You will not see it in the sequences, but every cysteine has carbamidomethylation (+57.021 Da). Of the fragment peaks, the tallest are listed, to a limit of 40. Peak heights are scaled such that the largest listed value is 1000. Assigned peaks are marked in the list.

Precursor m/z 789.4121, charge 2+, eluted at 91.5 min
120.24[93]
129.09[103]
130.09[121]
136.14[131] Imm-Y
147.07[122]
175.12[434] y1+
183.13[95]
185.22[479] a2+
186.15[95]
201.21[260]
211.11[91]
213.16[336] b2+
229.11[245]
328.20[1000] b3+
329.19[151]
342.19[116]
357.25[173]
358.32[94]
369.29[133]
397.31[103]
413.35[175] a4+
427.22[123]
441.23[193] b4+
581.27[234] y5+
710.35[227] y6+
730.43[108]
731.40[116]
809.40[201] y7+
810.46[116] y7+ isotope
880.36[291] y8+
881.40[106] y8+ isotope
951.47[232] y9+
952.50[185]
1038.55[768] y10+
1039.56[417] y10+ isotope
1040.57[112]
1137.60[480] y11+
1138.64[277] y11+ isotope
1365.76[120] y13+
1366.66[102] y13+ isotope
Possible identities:
1) VLDIVSAAVEYGADR | 99%
Molecular formula: C69H112N18O24
Monoisotopic mass: 1576.8097 Da
Precursor mass error: -0.0 ppm
Bonds covered: 10 of 14
Species: Mycolicibacterium smegmatis
Measured neutral mass: 1576.810 Da

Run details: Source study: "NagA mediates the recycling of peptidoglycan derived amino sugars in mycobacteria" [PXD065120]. Species of origin: Mycolicibacterium smegmatis. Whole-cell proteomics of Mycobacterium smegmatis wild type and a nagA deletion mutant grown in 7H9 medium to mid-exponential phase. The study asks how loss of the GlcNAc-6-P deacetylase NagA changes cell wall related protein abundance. Sample conditions: material: whole cells; medium: Middlebrook 7H9; time: mid-exponential phase (OD600 0.8); genotype: wild type. The proteins underwent trypsin digestion. MS instrument: Orbitrap Fusion. Expect fragment mass errors of up to 0.5 m/z.